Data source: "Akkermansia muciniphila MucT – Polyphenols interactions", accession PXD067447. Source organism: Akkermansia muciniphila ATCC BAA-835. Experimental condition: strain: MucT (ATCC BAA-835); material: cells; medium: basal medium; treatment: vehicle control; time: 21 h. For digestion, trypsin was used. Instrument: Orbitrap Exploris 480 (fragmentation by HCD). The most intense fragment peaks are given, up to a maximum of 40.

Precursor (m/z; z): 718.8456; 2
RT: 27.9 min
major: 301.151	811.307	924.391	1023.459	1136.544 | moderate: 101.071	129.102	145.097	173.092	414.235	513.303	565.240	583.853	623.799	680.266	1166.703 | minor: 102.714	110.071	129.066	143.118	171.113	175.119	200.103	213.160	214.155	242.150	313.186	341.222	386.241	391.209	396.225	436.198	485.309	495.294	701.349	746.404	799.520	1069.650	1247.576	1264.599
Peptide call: TAQLVIMDESACR - very high
Mass error: -2.3 ppm
Intensity explained: 84%
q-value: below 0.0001
Organism: Akkermansia muciniphila
Precursor neutral mass: 1435.677 Da
Residues whose order the peaks leave open: T1-A2, S10-C12
Annotated peaks: {"101.071": "immonium Q", "145.097": "a2", "173.092": "b2", "175.119": "y1", "200.103": "AQ internal", "213.160": "LV internal", "214.155": "QL-CO internal", "242.150": "QL internal", "301.151": "b3", "313.186": "AQL internal", "386.241": "a4", "396.225": "b4-H2O", "414.235": "b4", "436.198": "y4", "485.309": "a5", "495.294": "b5-H2O", "513.303": "b5", "565.240": "y5", "623.799": "y11-H2O++", "680.266": "y6", "811.307": "y7", "924.391": "y8", "1023.459": "y9", "1136.544": "y10", "1247.576": "y11-NH3", "1264.599": "y11"}